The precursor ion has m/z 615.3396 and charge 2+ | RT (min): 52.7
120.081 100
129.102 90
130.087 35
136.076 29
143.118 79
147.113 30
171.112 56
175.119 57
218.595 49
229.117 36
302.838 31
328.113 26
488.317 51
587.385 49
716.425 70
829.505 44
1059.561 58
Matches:
- VADDLEVSIIR - almost certain
PTMs: none; Chemical formula: C53H92N14O19; Monoisotopic mass: 1228.6663 Da; Intensity explained: 56%; Precursor neutral mass: 1228.665 Da
Peak labels:
- a2, 143.12
- b2, 171.11
- y1, 175.12
- internal DL, 229.12
- y4, 488.32
- y5, 587.39
- y6, 716.43
- y7, 829.51
- y9, 1059.56

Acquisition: Sample conditions: material: conidial surface peptides (trypsin shaving); medium: potato dextrose agar. Proteolysis was carried out with trypsin. Spectrometer: Q Exactive HF.